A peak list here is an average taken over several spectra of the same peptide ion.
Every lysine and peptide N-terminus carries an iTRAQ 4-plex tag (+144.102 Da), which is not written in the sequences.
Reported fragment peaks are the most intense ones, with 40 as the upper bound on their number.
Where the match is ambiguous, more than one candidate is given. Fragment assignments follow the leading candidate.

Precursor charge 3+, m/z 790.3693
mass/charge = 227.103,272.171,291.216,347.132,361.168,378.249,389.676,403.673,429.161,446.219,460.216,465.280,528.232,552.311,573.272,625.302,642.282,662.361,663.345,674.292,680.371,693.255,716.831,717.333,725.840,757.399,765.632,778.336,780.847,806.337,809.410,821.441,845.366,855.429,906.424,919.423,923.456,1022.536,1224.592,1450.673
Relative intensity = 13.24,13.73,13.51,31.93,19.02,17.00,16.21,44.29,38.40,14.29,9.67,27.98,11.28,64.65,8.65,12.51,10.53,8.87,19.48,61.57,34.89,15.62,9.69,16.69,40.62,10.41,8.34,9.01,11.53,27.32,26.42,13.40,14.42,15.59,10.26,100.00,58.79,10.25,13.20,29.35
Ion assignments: 291.216 = y1+ +K; 378.249 = y2+ +S; 465.280 = y3+ +S; 552.311 = y4+ +S; 680.371 = y5+ +Q; 809.410 = y6+ +E; 923.456 = y7+ +N; 1022.536 = y8+ +V; 1224.592 = y10+ +SD; 1450.673 = y12+ +PE; 725.840 = y12++; 693.255 = b4+; 347.132 = b4++; 806.337 = b5+ +L; 403.673 = b5++; 919.423 = b6+ +L; 460.216 = b6++; 573.272 = b8++ +PE; 674.292 = b10++ +SD; 780.847 = b12++ +VN; 845.366 = b13++ +E; 662.361 = y5-H2O+; 663.345 = y5-NH3+; 906.424 = y7-NH3+; 716.831 = y12-H2O++; 717.333 = y12-NH3++; 361.168 = b2-H3PO4+; 821.441 = b6-H3PO4+; 855.429 = b6-CH4SO+; 625.302 = b10-H3PO4++; 778.336 = a5+; 227.103 = internal PE; 429.161 = internal PESD; 528.232 = internal PESDV; 642.282 = internal PESDVN
ID: M(+15.99)S(+79.97)PHLLPESDVNEQSSSK
Probability correct: 0.99
Mods: oxidation on M1 and phosphorylation on S2
Formula: C90[13C]6H158N25[15N]2O38PS
Calculated mass: 2368.0861 Da
Share of listed intensity explained: 93%
Order taken from the database: M1-H4, P7-E8, S9-D10

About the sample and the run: Organism(s): Mus musculus. The data were collected using HCD fragmentation.